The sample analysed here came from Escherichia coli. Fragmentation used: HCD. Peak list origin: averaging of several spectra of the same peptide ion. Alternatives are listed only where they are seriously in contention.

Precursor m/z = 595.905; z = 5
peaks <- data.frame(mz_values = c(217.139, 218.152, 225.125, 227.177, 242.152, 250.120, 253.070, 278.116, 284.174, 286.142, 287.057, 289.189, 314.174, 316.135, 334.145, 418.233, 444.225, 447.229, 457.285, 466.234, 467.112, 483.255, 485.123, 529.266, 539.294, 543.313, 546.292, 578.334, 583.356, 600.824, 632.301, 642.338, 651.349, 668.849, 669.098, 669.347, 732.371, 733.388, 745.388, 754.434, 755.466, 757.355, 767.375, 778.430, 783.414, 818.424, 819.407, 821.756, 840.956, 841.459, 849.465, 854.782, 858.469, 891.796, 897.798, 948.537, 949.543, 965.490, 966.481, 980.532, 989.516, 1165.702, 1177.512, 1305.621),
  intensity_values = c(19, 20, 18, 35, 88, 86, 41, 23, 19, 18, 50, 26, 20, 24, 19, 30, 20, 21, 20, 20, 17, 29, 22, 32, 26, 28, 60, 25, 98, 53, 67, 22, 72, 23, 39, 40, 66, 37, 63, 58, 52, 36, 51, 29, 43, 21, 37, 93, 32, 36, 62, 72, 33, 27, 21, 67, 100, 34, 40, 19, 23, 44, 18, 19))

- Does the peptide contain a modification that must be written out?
  Nope.

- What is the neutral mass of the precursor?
  M = (m/z − 1.00728) × 5 = 2974.489 Da.

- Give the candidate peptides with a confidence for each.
  LGDQVDGQRPLAVIHAKDENSWQEAAK [0.99]

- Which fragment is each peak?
  y22^3+ 821.756 | y23^3+ 854.782 | y6 732.371 | y5 546.292 | y21^3+ 783.414 | y7 819.407 | y13^2+ 757.355 | y5-17 529.266 | y4 418.233 | y3 289.189 | y2 218.152 | y11 1305.621 | b3 286.142 | y10 1177.512

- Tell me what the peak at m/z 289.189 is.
  mz=289.189; ion=y3; description=the last 3 residues (AAK), charge 1+

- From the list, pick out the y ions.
  y2, y3, y4, y5, y6, y7, y10, y11, y13, y21, y22 and y23.